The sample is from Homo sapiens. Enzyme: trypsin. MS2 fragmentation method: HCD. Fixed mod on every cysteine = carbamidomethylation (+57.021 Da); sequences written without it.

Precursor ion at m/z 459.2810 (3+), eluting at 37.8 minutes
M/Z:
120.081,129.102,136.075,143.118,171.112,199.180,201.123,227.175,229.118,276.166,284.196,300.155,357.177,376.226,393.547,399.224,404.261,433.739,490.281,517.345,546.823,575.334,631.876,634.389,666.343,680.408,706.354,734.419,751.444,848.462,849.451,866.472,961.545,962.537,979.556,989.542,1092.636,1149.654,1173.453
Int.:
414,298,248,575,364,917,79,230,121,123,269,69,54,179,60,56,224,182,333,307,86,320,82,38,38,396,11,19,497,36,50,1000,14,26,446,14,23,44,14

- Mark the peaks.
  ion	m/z
y2	276.166
y3	404.261
y4	517.345
y5	680.408
y6	751.444
y6 2+	376.226
y7	866.472
y7 2+	433.739
y8	979.556
y8 2+	490.281
y9	1092.636
y9 2+	546.823
y10	1149.654
y10 2+	575.334
y11 2+	631.876
b2	227.175
b3	284.196
y6-NH3	734.419
y7-H2O	848.462
y7-NH3	849.451
y8-H2O	961.545
y8-NH3	962.537
a2	199.180
internal LG-CO	143.118
internal LG	171.112
internal LD-CO	201.123
internal LD	229.118
internal LDA	300.155
internal GLLD	399.224
imm. Y	136.075

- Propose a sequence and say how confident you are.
  ILGLLDAYLKTR (99%)

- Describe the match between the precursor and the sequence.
  By calculation the m/z is 459.2818, which means an error of -1.7 ppm.

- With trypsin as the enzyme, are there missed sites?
  1 missed, following K10.

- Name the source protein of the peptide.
  Elongation factor 1-gamma (EEF1G, P26641), residues 138 to 149.

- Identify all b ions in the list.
  b2 and b3.